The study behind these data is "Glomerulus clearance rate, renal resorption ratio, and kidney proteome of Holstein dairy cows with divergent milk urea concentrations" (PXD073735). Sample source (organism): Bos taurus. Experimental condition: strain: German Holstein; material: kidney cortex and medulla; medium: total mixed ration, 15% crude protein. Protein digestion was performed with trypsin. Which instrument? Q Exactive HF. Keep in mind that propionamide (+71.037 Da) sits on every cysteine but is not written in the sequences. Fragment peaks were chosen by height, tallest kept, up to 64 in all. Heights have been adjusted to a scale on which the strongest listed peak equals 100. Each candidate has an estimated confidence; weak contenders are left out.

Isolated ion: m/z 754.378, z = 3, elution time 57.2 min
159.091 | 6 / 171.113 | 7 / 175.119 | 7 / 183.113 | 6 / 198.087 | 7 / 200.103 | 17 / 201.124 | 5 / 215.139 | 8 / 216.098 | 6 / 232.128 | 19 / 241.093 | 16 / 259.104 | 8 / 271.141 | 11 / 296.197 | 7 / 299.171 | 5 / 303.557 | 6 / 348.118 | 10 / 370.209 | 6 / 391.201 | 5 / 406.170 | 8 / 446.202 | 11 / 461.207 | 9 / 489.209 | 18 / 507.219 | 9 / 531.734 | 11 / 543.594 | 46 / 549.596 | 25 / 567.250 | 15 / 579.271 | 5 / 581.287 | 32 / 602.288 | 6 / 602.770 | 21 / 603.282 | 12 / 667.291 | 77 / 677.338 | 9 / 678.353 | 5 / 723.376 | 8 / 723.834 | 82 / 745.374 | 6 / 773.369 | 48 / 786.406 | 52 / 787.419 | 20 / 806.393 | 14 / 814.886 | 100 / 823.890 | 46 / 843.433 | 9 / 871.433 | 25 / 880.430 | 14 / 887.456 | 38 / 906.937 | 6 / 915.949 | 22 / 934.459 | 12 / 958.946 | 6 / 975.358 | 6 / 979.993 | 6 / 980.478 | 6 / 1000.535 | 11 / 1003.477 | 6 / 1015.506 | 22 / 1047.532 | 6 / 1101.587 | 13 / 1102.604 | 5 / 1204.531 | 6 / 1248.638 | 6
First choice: SPRPHNEEDAAELVTIAQAVN
Confidence: 0.99
Backbone bonds with an ion: 11 of 20 | Protein: Ubiquitin-like modifier-activating enzyme 1 (UBA1, A3KMV5) | Location: 346-366 | Measured neutral mass: 2260.112 Da | Cleavage: one end was not made by the enzyme | Order not shown by the fragments: S1-D9, V20-N21
Identified fragments: y2 +VN 232.128, b9^2 531.734, b10^2 +A 567.250, b11 +A 1204.531, b11^2 602.770, b12^2 +E 667.291, b13^2 +L 723.834, b14^2 +V 773.369, b15^2 +T 823.890, b16^2 +I 880.430, b17^2 +A 915.949, b18^2 +Q 979.993, b19^2 +A 1015.506, b15-H2O^2 814.886, b16-H2O^2 871.433, b17-H2O^2 906.937, internal AV 171.113, internal VT-H2O 183.113, internal AQ 200.103, internal VT 201.124, internal TI 215.139, internal AQA 271.141, internal QAV 299.171, internal AQAV 370.209